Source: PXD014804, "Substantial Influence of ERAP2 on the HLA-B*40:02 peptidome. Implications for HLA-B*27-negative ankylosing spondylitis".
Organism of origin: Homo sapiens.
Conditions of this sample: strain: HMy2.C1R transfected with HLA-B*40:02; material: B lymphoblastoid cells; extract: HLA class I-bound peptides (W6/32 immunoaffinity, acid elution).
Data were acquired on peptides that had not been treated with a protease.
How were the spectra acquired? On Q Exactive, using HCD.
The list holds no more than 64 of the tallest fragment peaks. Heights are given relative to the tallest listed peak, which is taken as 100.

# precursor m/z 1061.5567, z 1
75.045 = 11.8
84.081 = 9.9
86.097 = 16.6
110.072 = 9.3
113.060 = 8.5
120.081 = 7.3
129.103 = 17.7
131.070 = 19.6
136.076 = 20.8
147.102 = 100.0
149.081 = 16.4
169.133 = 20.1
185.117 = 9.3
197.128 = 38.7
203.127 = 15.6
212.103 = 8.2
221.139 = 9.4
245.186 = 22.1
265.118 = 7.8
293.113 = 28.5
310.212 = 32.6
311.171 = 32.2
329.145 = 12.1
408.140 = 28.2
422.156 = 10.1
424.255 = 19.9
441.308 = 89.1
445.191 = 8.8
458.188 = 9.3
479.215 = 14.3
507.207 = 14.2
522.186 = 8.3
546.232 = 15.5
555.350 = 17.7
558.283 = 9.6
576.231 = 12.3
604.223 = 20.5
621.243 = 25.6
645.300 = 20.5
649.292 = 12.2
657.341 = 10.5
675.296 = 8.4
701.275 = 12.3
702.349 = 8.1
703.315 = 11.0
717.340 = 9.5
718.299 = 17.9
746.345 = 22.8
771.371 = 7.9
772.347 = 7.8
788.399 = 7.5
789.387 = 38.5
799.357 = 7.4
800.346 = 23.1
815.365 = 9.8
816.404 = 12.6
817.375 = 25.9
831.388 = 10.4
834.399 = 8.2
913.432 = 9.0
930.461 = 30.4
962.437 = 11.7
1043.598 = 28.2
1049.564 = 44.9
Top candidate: YEDVNPVLL
P(correct): 99%
Modified residues: none; Elemental formula: C49H76N10O16; Monoisotopic mass: 1060.5441 Da
Ion assignments: 86.097 imm. L/I, 136.076 imm. Y, 245.186 y2, 265.118 a2, 293.113 b2, 310.212 internal-PVL, 311.171 internal-VNP, 329.145 internal-DVN, 408.140 b3, 424.255 internal-NPVL, 441.308 y4, 458.188 internal-EDVN, 479.215 a4, 507.207 b4, 555.350 y5, 604.223 b5-17, 621.243 b5, 701.275 b6-17, 718.299 b6, 799.357 b7-18, 800.346 b7-17, 817.375 b7, 913.432 b8-17, 930.461 b8